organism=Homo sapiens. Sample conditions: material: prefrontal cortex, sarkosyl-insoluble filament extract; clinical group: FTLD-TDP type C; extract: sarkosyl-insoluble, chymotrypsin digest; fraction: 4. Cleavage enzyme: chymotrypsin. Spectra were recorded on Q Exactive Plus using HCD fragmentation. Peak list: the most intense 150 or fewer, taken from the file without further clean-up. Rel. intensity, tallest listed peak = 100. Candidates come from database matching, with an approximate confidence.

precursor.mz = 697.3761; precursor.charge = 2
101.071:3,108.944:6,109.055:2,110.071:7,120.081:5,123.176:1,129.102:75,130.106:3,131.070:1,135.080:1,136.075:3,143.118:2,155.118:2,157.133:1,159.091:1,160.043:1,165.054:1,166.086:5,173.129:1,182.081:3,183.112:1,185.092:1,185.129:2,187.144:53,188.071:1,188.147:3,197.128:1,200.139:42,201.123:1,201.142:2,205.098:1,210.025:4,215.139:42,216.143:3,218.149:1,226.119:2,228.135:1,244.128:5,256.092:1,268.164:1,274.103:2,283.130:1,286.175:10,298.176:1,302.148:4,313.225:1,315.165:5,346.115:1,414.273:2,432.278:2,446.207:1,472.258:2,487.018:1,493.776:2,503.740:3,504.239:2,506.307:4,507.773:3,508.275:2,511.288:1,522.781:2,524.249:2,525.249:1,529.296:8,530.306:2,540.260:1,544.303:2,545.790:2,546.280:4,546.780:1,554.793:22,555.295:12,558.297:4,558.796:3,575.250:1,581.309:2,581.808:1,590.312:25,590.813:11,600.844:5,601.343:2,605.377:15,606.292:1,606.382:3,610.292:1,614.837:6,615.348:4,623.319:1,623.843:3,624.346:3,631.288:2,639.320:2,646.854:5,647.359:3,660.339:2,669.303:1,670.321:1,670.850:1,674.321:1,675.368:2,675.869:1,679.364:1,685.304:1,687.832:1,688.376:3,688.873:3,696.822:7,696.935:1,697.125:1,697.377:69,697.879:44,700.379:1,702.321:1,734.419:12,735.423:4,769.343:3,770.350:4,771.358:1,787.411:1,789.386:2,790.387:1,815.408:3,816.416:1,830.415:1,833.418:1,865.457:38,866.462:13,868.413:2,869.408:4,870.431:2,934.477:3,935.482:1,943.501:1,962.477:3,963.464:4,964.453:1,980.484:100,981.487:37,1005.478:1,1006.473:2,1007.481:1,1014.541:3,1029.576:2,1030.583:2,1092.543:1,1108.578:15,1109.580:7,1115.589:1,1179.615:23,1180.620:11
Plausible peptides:
- TLAKN(deam)MEVRAIF: 99%
PTMs: deamidation on N5 | Formula: C62H104N16O18S | Calculated monoisotopic mass: 1392.7435 Da | Precursor mass error: -4.2 ppm | Intensity explained: 74% | Backbone bonds with an ion: 11 of 11 | Source protein: 2',3'-cyclic-nucleotide 3'-phosphodiesterase (CNP, P09543) | Taxon: Homo sapiens | Precursor neutral mass: 1392.738 Da
Ions assigned:
imm(F): 120.081
internal-LA-CO: 157.133
y1: 166.086
internal-LA: 185.129
a2: 187.144
a2+i: 188.147
b2-H2O: 197.128
internal-AK: 200.139
internal-AK+i: 201.142
b2: 215.139
b2+i: 216.143
internal-KN(deam): 244.128
b3-H2O: 268.164
b3: 286.175
internal-LAK: 313.225
internal-AKN(deam): 315.165
b4: 414.273
internal-AKN(deam)M: 446.207
y4: 506.307
b5-H2O: 511.288
b9^2: 522.781
b5: 529.296
y9-H2O^2: 545.790
y9-NH3^2: 546.280
y9-NH3^2+i: 546.780
y9^2: 554.793
y9^2+i: 555.295
b10^2: 558.297
b10^2+i: 558.796
y10-H2O^2: 581.309
y10-H2O^2+i: 581.808
y10^2: 590.312
y10^2+i: 590.813
y5: 605.377
y5+i: 606.382
b11^2: 614.837
y11^2: 646.854
y11^2+i: 647.359
b6: 660.339
p-H2O^2: 688.376
p-H2O^2+i: 688.873
p^2: 697.377
p^2+i: 697.879
y6: 734.419
y6+i: 735.423
b7: 789.386
b7+i: 790.387
y7: 865.457
y7+i: 866.462
b8-H2O: 870.431
y8-H2O: 962.477
y8-NH3: 963.464
y8: 980.484
y8+i: 981.487
y9: 1108.578
y9+i: 1109.580
b10: 1115.589
y10: 1179.615
y10+i: 1180.620